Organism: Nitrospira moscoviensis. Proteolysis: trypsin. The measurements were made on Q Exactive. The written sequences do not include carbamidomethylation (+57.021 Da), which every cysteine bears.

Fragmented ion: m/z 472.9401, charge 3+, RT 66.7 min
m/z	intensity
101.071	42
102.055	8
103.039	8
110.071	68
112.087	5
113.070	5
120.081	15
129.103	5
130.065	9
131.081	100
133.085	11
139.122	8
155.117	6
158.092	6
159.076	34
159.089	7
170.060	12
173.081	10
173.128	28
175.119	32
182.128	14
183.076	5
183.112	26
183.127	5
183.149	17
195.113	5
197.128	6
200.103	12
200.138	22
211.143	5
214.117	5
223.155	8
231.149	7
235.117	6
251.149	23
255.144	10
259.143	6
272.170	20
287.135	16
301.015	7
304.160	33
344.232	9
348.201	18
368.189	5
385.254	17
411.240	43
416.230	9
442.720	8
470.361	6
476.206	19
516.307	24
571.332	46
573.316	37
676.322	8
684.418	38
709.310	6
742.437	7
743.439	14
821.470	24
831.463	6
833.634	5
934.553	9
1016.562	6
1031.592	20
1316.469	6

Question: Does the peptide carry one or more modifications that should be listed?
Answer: No, nothing to report.

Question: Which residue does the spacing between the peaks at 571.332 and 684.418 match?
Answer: A gap of 113.086 fits leucine or isoleucine (L/I), residue mass 113.084.

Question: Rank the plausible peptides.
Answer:
#1 SAQVPLHLWLPR, very strong

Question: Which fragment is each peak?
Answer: a2 at 131.081, Imm-H at 110.071, y4 at 571.332, y6(2+) at 411.240, Imm-Q at 101.071, y5 at 684.418, b10(2+) at 573.316, b2 at 159.076, y1 at 175.119, y6 at 821.470, y8(2+) at 516.307, int(LH) at 251.149, y2 at 272.170, y8 at 1031.592, int(PLH) at 348.201, int(PL-CO) at 183.149, y3 at 385.254, b3 at 287.135, int(AQ) at 200.103, y2-NH3 at 255.144, y7 at 934.553, int(LH-CO) at 223.155, Imm-W at 159.089, a3 at 259.143, y1-NH3 at 158.092, int(VP) at 197.128, b4-H2O at 368.189, Imm-R-NH3 at 112.087, int(PL) at 211.143

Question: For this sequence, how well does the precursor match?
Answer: Referenced to the computed m/z of 472.9419, the error is -3.7 ppm.

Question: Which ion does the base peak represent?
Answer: Peak m/z 131.081 -> a2: the first 2 residues (SA), charge 1+, minus CO.

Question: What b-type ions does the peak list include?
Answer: b2, b3 and b10.